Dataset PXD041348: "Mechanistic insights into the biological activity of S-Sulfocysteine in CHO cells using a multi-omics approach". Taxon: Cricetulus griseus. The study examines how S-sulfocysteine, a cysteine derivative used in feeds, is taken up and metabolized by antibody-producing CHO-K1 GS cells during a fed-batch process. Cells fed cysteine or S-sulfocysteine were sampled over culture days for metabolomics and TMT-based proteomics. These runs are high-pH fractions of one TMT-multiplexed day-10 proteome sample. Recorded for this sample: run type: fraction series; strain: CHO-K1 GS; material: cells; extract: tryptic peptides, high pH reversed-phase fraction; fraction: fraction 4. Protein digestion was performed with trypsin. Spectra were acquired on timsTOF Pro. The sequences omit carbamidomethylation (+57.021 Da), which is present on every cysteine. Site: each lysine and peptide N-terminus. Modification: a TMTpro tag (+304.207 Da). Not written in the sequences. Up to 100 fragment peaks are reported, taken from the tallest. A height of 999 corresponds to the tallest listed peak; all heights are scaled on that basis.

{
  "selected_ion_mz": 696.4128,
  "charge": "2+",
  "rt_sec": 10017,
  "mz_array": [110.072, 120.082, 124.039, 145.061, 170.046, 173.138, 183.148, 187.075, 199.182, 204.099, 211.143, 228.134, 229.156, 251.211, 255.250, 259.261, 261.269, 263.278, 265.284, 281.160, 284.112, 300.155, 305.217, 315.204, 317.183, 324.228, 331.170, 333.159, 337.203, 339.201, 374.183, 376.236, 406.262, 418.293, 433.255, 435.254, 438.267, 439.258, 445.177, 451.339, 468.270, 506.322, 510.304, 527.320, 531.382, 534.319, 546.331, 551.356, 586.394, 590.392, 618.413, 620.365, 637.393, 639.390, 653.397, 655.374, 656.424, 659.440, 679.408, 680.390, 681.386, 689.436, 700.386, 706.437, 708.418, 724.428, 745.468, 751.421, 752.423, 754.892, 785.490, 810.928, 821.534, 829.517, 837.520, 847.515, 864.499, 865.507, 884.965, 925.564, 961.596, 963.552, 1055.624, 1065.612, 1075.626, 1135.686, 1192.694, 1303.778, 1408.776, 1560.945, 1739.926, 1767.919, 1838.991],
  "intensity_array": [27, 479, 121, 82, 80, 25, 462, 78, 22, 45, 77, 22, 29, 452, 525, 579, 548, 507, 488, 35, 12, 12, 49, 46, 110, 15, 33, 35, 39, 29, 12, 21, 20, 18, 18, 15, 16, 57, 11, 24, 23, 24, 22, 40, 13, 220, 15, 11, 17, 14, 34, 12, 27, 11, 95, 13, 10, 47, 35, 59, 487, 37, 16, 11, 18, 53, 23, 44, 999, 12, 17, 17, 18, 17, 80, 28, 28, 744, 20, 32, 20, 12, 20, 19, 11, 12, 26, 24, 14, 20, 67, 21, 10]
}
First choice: TGAFALPILNA, almost certain, 99%
Monoisotopic mass: 1390.8145 Da; Precursor mass error: -2.5 ppm; Intensity explained: 38%; Bond coverage: 7 of 10; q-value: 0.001; Precursor neutral mass: 1390.811 Da; Specificity: one end was not made by the enzyme; Order not fixed by the main ion series: G2-A3, P7-I8, N10-A11
Peak labels:
120.082: imm F
187.075: y2-NH3
204.099: y2
300.155: y3-NH3
317.183: y3
324.228: internal-LPI
406.262: b1
438.267: internal-PILN
506.322: a3
527.320: y5
534.319: b3
653.397: a4
681.386: b4
724.428: a5
752.423: b5
865.507: b6
1075.626: b8